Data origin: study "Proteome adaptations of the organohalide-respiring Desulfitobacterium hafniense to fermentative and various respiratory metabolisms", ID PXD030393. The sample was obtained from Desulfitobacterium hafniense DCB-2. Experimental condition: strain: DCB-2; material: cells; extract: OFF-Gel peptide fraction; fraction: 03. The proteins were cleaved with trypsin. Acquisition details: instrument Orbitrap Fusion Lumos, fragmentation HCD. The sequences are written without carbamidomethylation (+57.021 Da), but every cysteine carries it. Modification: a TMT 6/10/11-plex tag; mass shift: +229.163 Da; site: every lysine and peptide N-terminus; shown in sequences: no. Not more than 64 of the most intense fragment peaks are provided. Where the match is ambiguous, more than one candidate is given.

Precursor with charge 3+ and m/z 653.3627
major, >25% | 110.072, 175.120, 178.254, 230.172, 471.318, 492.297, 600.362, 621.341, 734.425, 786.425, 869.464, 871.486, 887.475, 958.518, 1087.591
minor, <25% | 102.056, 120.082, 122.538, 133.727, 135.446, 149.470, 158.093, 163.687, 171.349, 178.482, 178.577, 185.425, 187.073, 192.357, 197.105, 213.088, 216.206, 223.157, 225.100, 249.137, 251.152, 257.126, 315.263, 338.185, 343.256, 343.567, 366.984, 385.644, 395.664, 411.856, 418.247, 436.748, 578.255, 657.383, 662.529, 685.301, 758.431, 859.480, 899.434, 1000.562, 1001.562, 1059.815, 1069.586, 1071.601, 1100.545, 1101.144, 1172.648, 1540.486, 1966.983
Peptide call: LQEGETLSHLEGFIR
ID confidence: 0.99
PTMs: only the fixed ones; Elemental formula: C84[13C]4H141N22[15N]O27; Intensity explained: 73%; Stretches of unproven order: G12-I14
Annotated peaks:
102.056  E immonium
110.072  H immonium
120.082  F immonium
158.093  y1-NH3
175.120  y1
187.073  int. EG
197.105  int. SH-CO
223.157  int. HL-CO
225.100  int. SH
230.172  whole tag
251.152  int. HL
315.263  a1
338.185  int. LSH
343.256  b1
418.247  y3-NH3
471.318  b2
492.297  y4
600.362  b3
621.341  y5
657.383  b4
734.425  y6
758.431  a5
786.425  b5
859.480  a6
869.464  b6-H2O
871.486  y7
887.475  b6
958.518  y8
1000.562  b7
1001.562  b7 iso1
1069.586  b8-H2O
1071.601  y9
1087.591  b8
1172.648  y10